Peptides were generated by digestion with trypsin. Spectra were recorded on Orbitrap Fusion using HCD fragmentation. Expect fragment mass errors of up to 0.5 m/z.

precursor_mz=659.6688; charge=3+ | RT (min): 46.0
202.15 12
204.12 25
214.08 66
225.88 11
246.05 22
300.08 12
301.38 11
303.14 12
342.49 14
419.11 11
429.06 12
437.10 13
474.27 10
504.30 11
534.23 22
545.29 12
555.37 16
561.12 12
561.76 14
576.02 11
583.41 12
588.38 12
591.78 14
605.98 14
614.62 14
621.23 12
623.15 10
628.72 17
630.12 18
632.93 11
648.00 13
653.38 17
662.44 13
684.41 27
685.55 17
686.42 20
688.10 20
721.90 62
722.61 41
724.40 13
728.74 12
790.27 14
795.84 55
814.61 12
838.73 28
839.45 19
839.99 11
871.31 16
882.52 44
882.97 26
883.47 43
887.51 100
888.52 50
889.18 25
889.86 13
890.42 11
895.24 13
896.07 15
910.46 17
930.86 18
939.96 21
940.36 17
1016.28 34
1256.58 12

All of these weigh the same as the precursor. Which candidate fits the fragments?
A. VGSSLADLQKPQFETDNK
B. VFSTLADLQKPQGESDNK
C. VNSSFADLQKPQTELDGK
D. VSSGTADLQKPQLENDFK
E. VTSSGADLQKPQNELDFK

VNSSFADLQKPQTELDGK, choice C.

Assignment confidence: very strong
Assigned peaks:
204.12,y2
214.08,b2
561.12,y5
628.72,y11^2
662.44,y6
686.42,y12^2
721.90,y13^2
790.27,y7
795.84,y14^2
882.52,y16^2
887.51,y8 or b16^2
939.96,y17^2
1256.58,y11